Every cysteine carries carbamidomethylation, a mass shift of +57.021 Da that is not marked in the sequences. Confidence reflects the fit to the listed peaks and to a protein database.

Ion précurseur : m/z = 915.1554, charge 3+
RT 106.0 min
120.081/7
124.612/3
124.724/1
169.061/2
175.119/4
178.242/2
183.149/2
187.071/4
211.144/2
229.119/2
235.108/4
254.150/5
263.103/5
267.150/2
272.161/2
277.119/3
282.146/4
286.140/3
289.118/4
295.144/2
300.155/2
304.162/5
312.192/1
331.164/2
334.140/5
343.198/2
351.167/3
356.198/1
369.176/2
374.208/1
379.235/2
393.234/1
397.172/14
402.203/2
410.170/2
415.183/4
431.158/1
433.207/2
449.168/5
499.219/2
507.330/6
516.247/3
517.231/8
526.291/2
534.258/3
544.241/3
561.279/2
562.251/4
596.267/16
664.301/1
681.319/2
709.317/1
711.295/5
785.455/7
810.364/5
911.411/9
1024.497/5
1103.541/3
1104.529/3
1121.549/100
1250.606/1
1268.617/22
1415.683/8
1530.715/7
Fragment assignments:
| m/z | ion |
|---|---|
| 785.455 | y7 |
| 393.234 | y7++ |
| 272.161 | b3 +TVA |
| 343.198 | b4 +A |
| 254.150 | b3-H2O |
Proposed peptides: {"TVAAILENYQQEDGTVLIPPALKPY": "uncertain"}

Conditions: Sample origin: Moorella thermoacetica ATCC 39073. Conditions of this sample: strain: ATCC 39073. The enzyme used for digestion was trypsin. Instrument used: Orbitrap Fusion Lumos. Fragmentation used: HCD.